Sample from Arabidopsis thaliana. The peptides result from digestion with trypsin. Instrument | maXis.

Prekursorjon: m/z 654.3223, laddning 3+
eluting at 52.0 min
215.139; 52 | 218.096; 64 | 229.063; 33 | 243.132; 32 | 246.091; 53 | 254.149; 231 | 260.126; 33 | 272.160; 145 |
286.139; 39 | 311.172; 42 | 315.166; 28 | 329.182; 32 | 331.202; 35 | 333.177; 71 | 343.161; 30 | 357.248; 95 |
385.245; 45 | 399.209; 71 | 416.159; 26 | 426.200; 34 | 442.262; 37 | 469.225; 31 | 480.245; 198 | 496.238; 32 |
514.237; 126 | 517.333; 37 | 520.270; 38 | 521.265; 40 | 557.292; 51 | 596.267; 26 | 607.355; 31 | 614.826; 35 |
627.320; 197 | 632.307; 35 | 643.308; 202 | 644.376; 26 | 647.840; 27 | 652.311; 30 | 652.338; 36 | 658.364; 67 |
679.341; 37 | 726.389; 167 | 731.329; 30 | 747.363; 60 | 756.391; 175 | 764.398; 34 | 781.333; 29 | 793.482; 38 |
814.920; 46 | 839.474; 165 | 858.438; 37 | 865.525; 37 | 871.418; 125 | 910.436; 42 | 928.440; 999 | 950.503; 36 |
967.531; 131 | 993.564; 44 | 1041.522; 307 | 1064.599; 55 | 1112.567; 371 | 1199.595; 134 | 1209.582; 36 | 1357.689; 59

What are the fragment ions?
399.209  y3 +SHR
514.237  y4 +D
627.320  y5 +L
726.389  y6 +V
839.474  y7 +L
967.531  y8 +Q
614.826  y10^2+ +NF
1357.689  y11 +E
679.341  y11^2+
764.398  y13^2+ +AV
814.920  y14^2+ +T
858.438  y15^2+ +S
246.091  b2 +NM
950.503  y8-17
229.063  b2-17
416.159  b4-18
218.096  a2
254.149  internal-TAV-18
272.160  internal-TAV
343.161  internal-VEN

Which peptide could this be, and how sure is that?
NMSTAVENFQLVLDSHR
How sure: 99%
Probable second peptide in the scan: EIAEAYLGVTIK, charge 2, m/z 653.86; its peaks: b2 243.132, y5 517.333, y7 793.482, y9 993.564, y10 1064.599